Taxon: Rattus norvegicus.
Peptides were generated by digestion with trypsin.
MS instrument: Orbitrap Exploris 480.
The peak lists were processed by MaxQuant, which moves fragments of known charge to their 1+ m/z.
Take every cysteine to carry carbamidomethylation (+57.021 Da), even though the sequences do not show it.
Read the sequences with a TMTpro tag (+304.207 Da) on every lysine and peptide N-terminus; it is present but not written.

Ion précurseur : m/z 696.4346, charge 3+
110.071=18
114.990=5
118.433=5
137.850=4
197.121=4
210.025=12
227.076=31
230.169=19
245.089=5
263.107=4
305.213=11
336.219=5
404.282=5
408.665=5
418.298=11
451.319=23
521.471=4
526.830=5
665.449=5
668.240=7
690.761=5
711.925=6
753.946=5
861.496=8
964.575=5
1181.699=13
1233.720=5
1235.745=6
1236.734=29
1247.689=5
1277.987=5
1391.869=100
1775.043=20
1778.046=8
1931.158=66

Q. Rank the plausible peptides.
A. LKSDELQTIK 0.99

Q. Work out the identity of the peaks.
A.
451.319,y1+
665.449,y3+
418.298,b1+
526.830,b4++
1181.699,b5+
711.925,b7++
690.761,parent-NH3+++
305.213,tag ion

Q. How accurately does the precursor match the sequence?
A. The m/z calculates to 696.4346, so the error is 0.0 ppm.

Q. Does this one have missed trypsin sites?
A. Yes, 1: after K2.

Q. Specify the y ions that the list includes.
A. y1 and y3.